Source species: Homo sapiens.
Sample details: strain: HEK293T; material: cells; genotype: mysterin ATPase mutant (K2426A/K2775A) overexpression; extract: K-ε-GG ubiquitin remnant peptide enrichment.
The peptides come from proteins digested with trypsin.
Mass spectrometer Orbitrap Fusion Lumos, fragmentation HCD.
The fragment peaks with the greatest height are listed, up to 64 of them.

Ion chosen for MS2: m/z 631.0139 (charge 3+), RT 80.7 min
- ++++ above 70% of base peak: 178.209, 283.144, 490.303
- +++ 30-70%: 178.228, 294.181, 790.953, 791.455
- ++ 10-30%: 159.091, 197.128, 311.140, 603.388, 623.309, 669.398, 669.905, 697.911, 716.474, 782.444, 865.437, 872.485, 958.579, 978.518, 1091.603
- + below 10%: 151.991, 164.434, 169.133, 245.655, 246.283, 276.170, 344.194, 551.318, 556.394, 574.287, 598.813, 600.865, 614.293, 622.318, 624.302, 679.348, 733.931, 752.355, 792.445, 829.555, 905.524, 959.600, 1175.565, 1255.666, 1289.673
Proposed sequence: FYWGHK[GG]EILIPVFK (confidence 99%)
PTMs: a diglycine remnant of ubiquitin on K6
Intensity explained: 63%
Backbone bonds with an ion: 11 of 13
Protein: ATP-citrate synthase (ACLY, P53396)
Location: 541-554
Observed mass: 1890.020 Da
Order not shown by the fragments: K6-E7, F13-K14
Fragment assignments:
- 159.091: Imm-W
- 197.128: y3++
- 245.655: y4++
- 276.170: y2-H2O
- 283.144: a2
- 294.181: y2
- 311.140: b2
- 490.303: y4
- 600.865: y9++
- 603.388: y5
- 623.309: internal-WGHK[GG]
- 669.398: y10++
- 669.905: y10++ M+1
- 697.911: y11++
- 716.474: y6
- 782.444: y12-NH3++
- 790.953: y12++
- 791.455: y12++ M+1
- 829.555: y7
- 872.485: y13++
- 1175.565: b8